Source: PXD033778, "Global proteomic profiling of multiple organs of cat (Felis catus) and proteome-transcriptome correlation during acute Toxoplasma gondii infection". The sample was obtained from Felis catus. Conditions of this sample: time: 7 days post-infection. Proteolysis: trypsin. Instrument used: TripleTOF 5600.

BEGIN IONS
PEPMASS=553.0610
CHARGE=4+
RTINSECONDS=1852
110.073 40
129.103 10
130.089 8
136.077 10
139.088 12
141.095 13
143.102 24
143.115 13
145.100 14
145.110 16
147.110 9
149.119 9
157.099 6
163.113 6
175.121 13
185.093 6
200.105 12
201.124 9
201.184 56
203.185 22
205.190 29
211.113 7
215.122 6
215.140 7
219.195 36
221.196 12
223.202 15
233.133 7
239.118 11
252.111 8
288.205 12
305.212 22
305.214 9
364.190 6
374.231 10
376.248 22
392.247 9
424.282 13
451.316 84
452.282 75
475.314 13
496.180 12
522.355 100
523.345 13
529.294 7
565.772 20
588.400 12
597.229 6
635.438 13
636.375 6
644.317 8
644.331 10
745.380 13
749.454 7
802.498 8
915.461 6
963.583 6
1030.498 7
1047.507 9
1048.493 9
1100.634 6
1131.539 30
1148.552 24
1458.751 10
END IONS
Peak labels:
| m/z | ion |
|---|---|
| 451.316 | y1 +K[iTRAQ8plex] |
| 522.355 | y2 +A |
| 452.282 | b1 +[iTRAQ8plex]-F |
| 636.375 | b3 +PS |
| 749.454 | b4 +L |
| 963.583 | b6 +LT |
| 1100.634 | b7 +H |
| 424.282 | a1 |
| 110.073 | Imm-H |
| 305.214 | intact tag |
Best match: [iTRAQ8plex]-FPSLLTHNENMVAK[iTRAQ8plex] (very high)
Precursor error: -1.7 ppm
Organism: Felis catus
Residues whose order the peaks leave open: P2-S3, L5-T6, N8-V12